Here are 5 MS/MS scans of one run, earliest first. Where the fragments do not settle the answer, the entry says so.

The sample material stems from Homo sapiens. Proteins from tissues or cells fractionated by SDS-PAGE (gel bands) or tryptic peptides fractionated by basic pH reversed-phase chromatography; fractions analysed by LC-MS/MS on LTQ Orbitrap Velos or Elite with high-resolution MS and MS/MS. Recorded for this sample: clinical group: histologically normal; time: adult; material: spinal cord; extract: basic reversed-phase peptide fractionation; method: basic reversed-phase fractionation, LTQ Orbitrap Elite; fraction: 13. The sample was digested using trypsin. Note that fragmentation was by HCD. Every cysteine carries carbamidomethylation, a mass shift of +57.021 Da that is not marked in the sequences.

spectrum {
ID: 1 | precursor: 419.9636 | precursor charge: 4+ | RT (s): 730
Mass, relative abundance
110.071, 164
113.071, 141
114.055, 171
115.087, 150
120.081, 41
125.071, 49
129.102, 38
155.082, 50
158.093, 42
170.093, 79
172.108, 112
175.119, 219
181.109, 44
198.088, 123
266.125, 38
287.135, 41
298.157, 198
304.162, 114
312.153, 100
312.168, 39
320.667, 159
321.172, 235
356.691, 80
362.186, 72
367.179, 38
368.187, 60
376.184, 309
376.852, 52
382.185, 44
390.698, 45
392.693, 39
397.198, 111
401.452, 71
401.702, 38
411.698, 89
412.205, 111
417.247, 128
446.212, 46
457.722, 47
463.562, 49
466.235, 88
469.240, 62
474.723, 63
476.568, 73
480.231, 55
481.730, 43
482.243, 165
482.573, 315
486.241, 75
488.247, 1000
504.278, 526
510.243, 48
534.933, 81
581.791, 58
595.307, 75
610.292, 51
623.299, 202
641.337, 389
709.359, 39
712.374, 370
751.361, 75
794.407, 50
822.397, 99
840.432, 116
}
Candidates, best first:
  GRGSRGQ(deam)HQAHSLER	about even, 60%
  GR(cit)GSRGQHQAHSLER	less likely, 25%
  GRGSRGQHQAHSLER isolated at M+1	less likely, 5%
Measured neutral mass: 1675.825 Da
Fragment matches (first sequence): 504.278 = y4+, 641.337 = y5+, 712.374 = y6+, 321.172 = y5++, 175.119 = y1+, 110.071 = immonium H, 417.247 = y3+, 840.432 = y7+, 304.162 = y2+, 412.205 = y7-NH3++, 356.691 = y6++, 474.723 = b9-NH3++, 480.231 = int(RGQ(deam)H), 510.243 = b10-NH3++, 158.093 = y1-NH3+, 287.135 = y2-NH3+, 312.168 = y5-H2O++

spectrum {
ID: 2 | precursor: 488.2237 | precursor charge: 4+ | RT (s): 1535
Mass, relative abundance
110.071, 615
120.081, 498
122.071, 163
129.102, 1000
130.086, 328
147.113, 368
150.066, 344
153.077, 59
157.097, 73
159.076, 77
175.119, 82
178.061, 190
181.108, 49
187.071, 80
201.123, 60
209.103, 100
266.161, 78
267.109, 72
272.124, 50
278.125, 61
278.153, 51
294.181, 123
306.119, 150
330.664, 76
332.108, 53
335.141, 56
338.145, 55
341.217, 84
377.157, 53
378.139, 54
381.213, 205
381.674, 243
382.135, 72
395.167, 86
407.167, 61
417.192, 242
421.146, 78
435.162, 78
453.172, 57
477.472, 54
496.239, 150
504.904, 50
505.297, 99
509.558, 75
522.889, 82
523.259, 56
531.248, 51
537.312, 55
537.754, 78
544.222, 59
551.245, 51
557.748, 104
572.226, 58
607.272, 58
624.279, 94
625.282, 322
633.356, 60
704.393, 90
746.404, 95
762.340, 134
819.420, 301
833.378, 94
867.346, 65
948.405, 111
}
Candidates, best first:
  (carb)-HQEHKGEIDAHEDSFK	almost certain, 99%
Elemental formula: C82H120N26O30
Calculated monoisotopic mass: 1948.8664 Da
Bond coverage: 11 of 15
Measured neutral mass: 1948.866 Da
Fragment matches: 129.102 = y1-H2O+, 110.071 = immonium H, 120.081 = immonium F, 147.113 = y1+, 130.086 = y1-NH3+, 625.282 = y5+, 381.674 = y6++, 417.192 = y7++, 381.213 = y3+, 496.239 = y4+, 762.340 = y6+, 294.181 = y2+, 948.405 = y8+, 209.103 = int(AH), 624.279 = y11++, 833.378 = y7+, 395.167 = int(QEH), 187.071 = int(GE), 266.161 = int(HK), 421.146 = b3-NH3+, 159.076 = int(GE-CO), 267.109 = int(EH), 382.135 = int(HED), 153.077 = a1+, 607.272 = y5-H2O+, 453.172 = int(DAHE), 523.259 = int(QEHK), 338.145 = int(AHE), 377.157 = int(QEH-H2O), 332.108 = int(EDS), 531.248 = y9++, 504.904 = y13+++, 181.108 = int(AH-CO)

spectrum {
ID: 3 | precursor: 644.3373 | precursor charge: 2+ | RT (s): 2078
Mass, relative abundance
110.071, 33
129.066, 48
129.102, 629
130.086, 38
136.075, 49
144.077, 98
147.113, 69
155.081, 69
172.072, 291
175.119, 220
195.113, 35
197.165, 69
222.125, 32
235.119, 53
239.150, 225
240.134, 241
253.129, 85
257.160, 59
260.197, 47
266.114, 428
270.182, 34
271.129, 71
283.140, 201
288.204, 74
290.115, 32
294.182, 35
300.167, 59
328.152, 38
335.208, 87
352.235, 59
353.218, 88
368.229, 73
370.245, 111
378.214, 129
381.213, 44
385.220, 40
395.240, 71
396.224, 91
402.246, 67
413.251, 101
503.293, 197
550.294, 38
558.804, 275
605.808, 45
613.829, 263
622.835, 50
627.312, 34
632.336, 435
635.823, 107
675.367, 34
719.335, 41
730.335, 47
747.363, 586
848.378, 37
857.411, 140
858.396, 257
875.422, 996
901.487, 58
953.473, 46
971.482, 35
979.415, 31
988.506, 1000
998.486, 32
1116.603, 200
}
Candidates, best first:
  (carb)-QKLQDETNLR	almost certain, 99%
Elemental formula: C52H90N18O20
Calculated monoisotopic mass: 1286.6579 Da
Bond coverage: 9 of 9
Measured neutral mass: 1286.660 Da
Fragment matches: 988.506 = y8+, 875.422 = y7+, 747.363 = y6+, 632.336 = y5+, 172.072 = b1+, 558.804 = y9++, 858.396 = y7-NH3+, 175.119 = y1+, 283.140 = b2-NH3+, 1116.603 = y9+, 503.293 = y4+, 857.411 = y7-H2O+, 370.245 = int(KLQ), 635.823 = parent-NH3++, 413.251 = b3+, 144.077 = a1+, 396.224 = b3-NH3+, 288.204 = y2+, 395.240 = b3-H2O+, 402.246 = y3+, 300.167 = b2+, 730.335 = y6-NH3+, 385.220 = y3-NH3+, 550.294 = y9-NH3++, 971.482 = y8-NH3+

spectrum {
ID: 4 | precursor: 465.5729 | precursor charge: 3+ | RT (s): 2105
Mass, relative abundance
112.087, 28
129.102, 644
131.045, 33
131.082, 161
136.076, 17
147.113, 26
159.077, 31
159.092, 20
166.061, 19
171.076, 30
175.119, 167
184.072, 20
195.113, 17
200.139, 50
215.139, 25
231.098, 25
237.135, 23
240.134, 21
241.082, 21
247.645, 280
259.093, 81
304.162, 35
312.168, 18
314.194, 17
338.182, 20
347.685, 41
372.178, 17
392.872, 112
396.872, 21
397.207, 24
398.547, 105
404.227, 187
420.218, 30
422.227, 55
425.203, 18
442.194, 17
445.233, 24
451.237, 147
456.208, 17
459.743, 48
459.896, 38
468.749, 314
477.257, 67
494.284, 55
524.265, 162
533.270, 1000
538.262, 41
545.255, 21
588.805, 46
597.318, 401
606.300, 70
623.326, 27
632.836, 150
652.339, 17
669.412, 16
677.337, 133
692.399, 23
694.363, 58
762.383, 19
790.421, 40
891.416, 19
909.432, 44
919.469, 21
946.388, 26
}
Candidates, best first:
  (carb)-SAKEEIAEYRR	almost certain, 99%
Elemental formula: C58H95N19O21
Calculated monoisotopic mass: 1393.6950 Da
Bond coverage: 9 of 10
Measured neutral mass: 1393.697 Da
Fragment matches: 533.270 = y8++, 597.318 = y9++, 468.749 = y7++, 247.645 = y3++, 404.227 = y6++, 175.119 = y1+, 524.265 = y8-H2O++, 632.836 = y10++, 677.337 = y5-NH3+, 398.547 = y9+++, 259.093 = int(EE), 606.300 = y4-NH3+, 477.257 = y3-NH3+, 694.363 = y5+, 422.227 = y10+++, 494.284 = y3+, 200.139 = int(AK), 459.743 = y7-H2O++, 588.805 = y9-NH3++, 347.685 = y5++, 790.421 = y6-NH3+, 459.896 = parent-NH3+++, 131.045 = b1+, 112.087 = immonium R-NH3, 623.326 = y4+, 231.098 = int(EE-CO), 919.469 = y7-NH3+, 241.082 = int(EE-H2O), 184.072 = b2-H2O+, 312.168 = y4++, 314.194 = y2-NH3+, 136.076 = immonium Y, 372.178 = int(EEI), 442.194 = b4-NH3+

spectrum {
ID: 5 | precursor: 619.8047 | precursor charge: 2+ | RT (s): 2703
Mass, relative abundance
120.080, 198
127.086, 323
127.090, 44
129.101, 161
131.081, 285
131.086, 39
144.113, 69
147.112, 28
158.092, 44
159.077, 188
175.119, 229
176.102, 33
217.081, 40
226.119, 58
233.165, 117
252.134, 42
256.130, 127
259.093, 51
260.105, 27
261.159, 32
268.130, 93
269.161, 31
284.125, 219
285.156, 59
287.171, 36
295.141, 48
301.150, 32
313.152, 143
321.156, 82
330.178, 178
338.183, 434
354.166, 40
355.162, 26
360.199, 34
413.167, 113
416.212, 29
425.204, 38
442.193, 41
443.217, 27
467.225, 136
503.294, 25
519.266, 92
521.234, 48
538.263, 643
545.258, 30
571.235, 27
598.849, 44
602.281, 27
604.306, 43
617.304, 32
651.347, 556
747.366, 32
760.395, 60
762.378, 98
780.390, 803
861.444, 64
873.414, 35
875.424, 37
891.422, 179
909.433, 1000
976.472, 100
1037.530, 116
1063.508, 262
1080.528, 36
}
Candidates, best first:
  (carb)-SAKEEIAEYR	almost certain, 99%
Elemental formula: C52H83N15O20
Calculated monoisotopic mass: 1237.5939 Da
Bond coverage: 8 of 9
Measured neutral mass: 1237.595 Da
Fragment matches: 909.433 = y7+, 780.390 = y6+, 538.263 = y4+, 651.347 = y5+, 338.183 = y2+, 175.119 = y1+, 891.422 = y7-H2O+, 330.178 = b3+, 313.152 = b3-NH3+, 467.225 = y3+, 1037.530 = y8+, 762.378 = y6-H2O+, 519.266 = y8++, 321.156 = y2-NH3+, 259.093 = int(EE), 521.234 = y4-NH3+, 158.092 = y1-NH3+, 442.193 = b4-NH3+, 443.217 = int(EEIA), 571.235 = b5-NH3+